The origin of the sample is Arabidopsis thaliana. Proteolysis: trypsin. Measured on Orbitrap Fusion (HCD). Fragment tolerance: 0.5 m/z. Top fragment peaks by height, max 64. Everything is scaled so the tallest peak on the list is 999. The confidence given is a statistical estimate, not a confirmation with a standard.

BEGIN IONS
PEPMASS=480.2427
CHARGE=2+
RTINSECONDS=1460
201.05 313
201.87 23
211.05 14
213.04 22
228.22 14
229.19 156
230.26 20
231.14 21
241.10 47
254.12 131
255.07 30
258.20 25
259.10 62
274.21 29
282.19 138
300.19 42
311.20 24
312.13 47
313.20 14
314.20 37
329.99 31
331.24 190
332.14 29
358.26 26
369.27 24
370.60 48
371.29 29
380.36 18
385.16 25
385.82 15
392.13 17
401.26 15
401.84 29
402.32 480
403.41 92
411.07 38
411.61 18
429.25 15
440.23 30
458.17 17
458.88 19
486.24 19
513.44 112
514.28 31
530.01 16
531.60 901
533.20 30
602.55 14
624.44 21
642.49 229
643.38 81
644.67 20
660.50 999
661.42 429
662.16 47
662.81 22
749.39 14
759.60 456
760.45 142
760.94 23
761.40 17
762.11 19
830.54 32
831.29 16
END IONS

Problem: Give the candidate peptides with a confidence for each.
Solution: EAVEEAGVR
Probability correct: 0.99

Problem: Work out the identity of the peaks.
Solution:
| m/z | ion |
|---|---|
| 201.05 | b2+ |
| 274.21 | y2+ |
| 282.19 | b3-H2O+ |
| 300.19 | b3+ |
| 314.20 | y3-NH3+ |
| 331.24 | y3+ |
| 402.32 | y4+ |
| 403.41 | y4+ M+1 |
| 513.44 | y5-H2O+ |
| 531.60 | y5+ |
| 642.49 | y6-H2O+ |
| 643.38 | y6-H2O+ M+1 |
| 660.50 | y6+ |
| 661.42 | y6+ M+1 |
| 759.60 | y7+ |
| 760.45 | y7+ M+1 |
| 830.54 | y8+ |

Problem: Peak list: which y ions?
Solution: y2, y3, y4, y5, y6, y7 and y8.

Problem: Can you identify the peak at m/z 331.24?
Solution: At m/z 331.24: y3+, corresponding to the last 3 residues (GVR), charge 1+.

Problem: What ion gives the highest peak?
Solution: m/z 660.50, ion y6+, the last 6 residues (EEAGVR), charge 1+.